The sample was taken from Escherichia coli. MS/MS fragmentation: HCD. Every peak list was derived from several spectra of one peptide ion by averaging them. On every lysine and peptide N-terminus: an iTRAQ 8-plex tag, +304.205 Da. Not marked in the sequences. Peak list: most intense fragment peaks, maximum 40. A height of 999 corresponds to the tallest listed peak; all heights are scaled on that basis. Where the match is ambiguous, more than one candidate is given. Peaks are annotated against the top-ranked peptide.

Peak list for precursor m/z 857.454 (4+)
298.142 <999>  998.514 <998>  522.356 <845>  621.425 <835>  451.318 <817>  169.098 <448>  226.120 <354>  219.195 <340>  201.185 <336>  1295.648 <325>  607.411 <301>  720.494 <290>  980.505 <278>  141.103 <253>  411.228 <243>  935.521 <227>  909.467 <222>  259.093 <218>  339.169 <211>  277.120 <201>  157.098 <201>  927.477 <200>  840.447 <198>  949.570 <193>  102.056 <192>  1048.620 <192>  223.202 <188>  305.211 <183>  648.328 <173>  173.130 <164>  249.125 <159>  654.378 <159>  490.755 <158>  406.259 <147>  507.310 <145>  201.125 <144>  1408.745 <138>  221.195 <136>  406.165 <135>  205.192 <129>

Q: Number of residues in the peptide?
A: Peptide length = 26 residues.

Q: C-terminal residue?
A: Lysine, i.e. K.

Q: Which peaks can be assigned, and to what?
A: 451.318 y1; 522.356 y2; 621.425 y3; 720.494 y4; 949.570 y6; 1048.620 y7; 406.259 b1; 507.310 b2; 654.378 b3; 840.447 b5; 927.477 b6; 998.514 b7; 1295.648 b10; 1408.745 b11; 909.467 b6-H2O; 980.505 b7-H2O; 141.103 internal-AP-CO; 169.098 internal-AP; 173.130 internal-TV-CO; 201.125 internal-TV; 249.125 internal-TF; 259.093 internal-EE; 277.120 internal-FE; 298.142 internal-PAE; 406.165 internal-FEE; 411.228 internal-PAEL; 102.056 imm(E); 305.211 cleaved tag

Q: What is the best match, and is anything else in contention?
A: TTFGESAPAELLFEEFGFTVDNVVAK
Certainty: near certain
Alternatives: none close

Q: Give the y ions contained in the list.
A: y1, y2, y3, y4, y6 and y7.

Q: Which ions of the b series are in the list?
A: b1, b2, b3, b5, b6, b7, b10 and b11.